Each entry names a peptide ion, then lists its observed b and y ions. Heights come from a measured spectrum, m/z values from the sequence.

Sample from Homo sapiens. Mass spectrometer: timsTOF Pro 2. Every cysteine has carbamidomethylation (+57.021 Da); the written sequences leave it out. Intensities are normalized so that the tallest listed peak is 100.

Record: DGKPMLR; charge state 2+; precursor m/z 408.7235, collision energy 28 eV
m/z=288.203, I=21 (y2); m/z=419.243, I=15 (y3); m/z=516.296, I=100 (y4); m/z=529.244, I=7 (b5); m/z=644.391, I=16 (y5)

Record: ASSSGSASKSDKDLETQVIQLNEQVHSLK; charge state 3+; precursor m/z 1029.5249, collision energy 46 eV
m/z=260.197, I=29 (y2); m/z=347.229, I=34 (y3); m/z=534.296, I=71 (y9(2+)); m/z=583.356, I=27 (y5); m/z=654.867, I=41 (y11(2+)); m/z=711.415, I=12 (y6);
m/z=776.360, I=45 (b16(2+)); m/z=840.390, I=30 (b17(2+)); m/z=840.457, I=57 (y7); m/z=889.924, I=18 (b18(2+)); m/z=946.466, I=38 (b19(2+)); m/z=954.500, I=26 (y8);
m/z=1010.495, I=100 (b20(2+)); m/z=1067.037, I=44 (b21(2+)); m/z=1067.584, I=12 (y9); m/z=1093.512, I=12 (b12); m/z=1162.608, I=59 (y20(2+)); m/z=1195.643, I=72 (y10);
m/z=1302.143, I=60 (b25(2+)); m/z=1308.727, I=16 (y11); m/z=1377.717, I=72 (y25(2+)); m/z=1407.795, I=24 (y12); m/z=1535.854, I=13 (y13); m/z=1679.772, I=12 (b17)

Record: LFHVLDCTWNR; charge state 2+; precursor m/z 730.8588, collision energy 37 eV
m/z=398.219, I=88 (b3); m/z=497.287, I=34 (b4); m/z=576.289, I=22 (y4); m/z=610.371, I=17 (b5); m/z=725.398, I=34 (b6); m/z=736.320, I=59 (y5);
m/z=851.346, I=62 (y6); m/z=885.429, I=10 (b7); m/z=964.431, I=100 (y7); m/z=1063.499, I=47 (y8); m/z=1200.558, I=38 (y9)

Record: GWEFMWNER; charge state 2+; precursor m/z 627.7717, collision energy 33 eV
m/z=244.108, I=42 (b2); m/z=304.162, I=29 (y2); m/z=373.151, I=30 (b3); m/z=418.204, I=41 (y3); m/z=520.219, I=23 (b4); m/z=604.284, I=77 (y4);
m/z=651.260, I=33 (b5); m/z=735.324, I=60 (y5); m/z=882.393, I=100 (y6); m/z=1011.435, I=75 (y7)

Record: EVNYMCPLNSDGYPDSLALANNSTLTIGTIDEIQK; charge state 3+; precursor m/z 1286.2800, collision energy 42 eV
m/z=388.255, I=41 (y3); m/z=517.298, I=20 (y4); m/z=632.325, I=81 (y5); m/z=637.265, I=41 (b5); m/z=745.409, I=41 (y6); m/z=797.296, I=63 (b6);
m/z=846.457, I=52 (y7); m/z=859.452, I=43 (y16(2+)); m/z=903.478, I=63 (y8); m/z=1007.432, I=96 (b8); m/z=1016.562, I=100 (y9); m/z=1117.610, I=80 (y10);
m/z=1121.475, I=39 (b9); m/z=1157.610, I=67 (y22(2+)); m/z=1230.694, I=26 (y11); m/z=1325.166, I=43 (y25(2+)); m/z=1331.742, I=19 (y12); m/z=1418.774, I=44 (y13);
m/z=1530.772, I=39 (y29(2+)); m/z=1543.619, I=19 (b13); m/z=1646.859, I=41 (y15)

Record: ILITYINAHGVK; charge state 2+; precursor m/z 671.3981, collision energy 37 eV
m/z=227.175, I=55 (b2); m/z=303.203, I=24 (y3); m/z=340.259, I=28 (b3); m/z=440.262, I=43 (y4); m/z=441.307, I=45 (b4); m/z=511.299, I=47 (y5);
m/z=604.370, I=11 (b5); m/z=625.342, I=90 (y6); m/z=738.426, I=66 (y7); m/z=901.489, I=100 (y8); m/z=1002.537, I=33 (y9); m/z=1115.621, I=76 (y10);
m/z=1228.705, I=15 (y11)

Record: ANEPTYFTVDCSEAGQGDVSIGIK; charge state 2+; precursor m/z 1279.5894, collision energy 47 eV
m/z=317.218, I=91 (y3); m/z=430.302, I=47 (y4); m/z=517.334, I=100 (y5); m/z=676.294, I=70 (b6); m/z=788.451, I=26 (y8); m/z=1044.568, I=79 (y11);
m/z=1260.643, I=58 (y13); m/z=1298.536, I=58 (b11)